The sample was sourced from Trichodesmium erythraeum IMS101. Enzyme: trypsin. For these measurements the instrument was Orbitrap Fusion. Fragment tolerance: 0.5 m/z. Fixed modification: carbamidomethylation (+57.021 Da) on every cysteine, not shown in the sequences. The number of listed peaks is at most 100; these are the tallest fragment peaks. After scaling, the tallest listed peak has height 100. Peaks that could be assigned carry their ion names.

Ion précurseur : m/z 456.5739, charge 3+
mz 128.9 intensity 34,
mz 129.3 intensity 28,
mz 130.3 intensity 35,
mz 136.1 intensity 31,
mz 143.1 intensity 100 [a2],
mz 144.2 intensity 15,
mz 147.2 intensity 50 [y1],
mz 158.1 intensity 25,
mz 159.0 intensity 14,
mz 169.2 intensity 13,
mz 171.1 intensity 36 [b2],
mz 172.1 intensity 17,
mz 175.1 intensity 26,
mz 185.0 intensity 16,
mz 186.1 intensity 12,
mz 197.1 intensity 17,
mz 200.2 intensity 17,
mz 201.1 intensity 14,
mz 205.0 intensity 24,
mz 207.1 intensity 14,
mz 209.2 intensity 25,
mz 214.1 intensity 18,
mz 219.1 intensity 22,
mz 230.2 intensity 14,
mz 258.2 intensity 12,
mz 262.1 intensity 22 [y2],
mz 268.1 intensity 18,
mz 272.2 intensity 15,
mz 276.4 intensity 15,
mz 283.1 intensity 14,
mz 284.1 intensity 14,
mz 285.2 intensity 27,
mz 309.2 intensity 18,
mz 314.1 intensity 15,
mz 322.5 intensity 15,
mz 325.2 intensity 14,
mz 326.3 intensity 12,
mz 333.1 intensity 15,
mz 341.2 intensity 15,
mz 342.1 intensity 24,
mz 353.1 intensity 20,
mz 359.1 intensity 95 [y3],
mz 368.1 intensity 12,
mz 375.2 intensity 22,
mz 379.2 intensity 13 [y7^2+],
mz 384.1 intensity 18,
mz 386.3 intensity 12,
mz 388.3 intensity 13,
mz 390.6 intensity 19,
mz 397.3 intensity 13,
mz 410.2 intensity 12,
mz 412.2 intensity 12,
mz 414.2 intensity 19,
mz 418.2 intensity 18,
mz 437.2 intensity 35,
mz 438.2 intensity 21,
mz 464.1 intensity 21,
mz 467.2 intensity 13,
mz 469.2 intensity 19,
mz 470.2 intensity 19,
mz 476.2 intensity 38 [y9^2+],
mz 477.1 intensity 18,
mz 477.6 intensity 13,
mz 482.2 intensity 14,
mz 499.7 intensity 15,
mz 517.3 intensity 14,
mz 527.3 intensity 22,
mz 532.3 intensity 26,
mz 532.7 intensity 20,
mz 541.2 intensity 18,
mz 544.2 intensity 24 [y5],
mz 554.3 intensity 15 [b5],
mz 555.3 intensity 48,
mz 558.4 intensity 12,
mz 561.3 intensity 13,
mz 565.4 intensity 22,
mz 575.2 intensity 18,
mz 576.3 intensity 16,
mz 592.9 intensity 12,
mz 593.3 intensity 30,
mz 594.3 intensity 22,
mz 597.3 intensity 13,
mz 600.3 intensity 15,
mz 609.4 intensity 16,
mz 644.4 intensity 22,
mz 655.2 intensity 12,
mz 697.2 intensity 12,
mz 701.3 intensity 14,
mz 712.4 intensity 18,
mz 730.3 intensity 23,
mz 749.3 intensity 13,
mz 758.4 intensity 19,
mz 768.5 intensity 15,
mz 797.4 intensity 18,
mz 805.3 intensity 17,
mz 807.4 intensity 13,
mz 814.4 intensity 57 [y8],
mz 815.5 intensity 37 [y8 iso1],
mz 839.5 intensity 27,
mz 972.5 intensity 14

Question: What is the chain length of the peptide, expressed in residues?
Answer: Number of residues: 13.

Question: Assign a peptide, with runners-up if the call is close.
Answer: GIVFHGNVGQPDK
Reliability: 0.99
Other possibilities: nothing close

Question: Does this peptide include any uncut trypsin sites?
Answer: The peptide contains none.

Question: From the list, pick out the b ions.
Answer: b2 and b5.

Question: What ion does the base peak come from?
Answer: mz=143.1; ion=a2; description=the first 2 residues (GI), charge 1+, minus CO